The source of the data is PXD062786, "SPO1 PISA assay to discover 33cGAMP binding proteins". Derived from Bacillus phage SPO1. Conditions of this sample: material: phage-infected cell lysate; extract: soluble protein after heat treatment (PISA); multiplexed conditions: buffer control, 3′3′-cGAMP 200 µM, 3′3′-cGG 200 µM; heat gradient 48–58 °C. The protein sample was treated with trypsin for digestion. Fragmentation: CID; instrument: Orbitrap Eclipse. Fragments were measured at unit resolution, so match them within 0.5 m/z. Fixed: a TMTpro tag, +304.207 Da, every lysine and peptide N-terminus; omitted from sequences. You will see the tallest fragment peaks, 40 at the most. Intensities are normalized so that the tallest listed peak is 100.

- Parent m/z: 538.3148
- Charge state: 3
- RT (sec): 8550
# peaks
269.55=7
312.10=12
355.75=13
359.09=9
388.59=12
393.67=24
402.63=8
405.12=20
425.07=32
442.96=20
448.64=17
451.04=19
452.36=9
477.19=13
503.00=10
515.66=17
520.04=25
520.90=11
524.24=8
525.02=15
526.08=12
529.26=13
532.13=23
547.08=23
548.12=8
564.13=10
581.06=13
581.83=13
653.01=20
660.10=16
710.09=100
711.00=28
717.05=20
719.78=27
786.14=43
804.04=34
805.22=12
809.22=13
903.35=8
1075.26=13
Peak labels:
312.10,y2
425.07,y3
269.55,y4++
653.01,y5
710.09,y6
355.75,y6++
809.22,y7
405.12,y7++
448.64,y8++
477.19,y9++
547.08,b2
660.10,b3
717.05,b4
804.04,b5
402.63,b5++
903.35,b6
452.36,b6++
1075.26,b8
719.78,b11++
520.04,y4-H2O
786.14,b5-H2O
442.96,b6-H2O++
532.13,p-H2O+++
520.90,y4-H2O 13C
548.12,b2 13C
711.00,y6 13C
805.22,b5 13C
Suggested sequence: LELGSVGDIIHR
Confidence: confident
Modified residues: only the fixed ones
Molecular formula: C65[13C]7H122N18[15N]2O21
Precursor mass error: -2.7 ppm
Share of listed intensity explained: 77%
Bonds covered: 10 of 11
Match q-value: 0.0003
Residues whose order the peaks leave open: L1-E2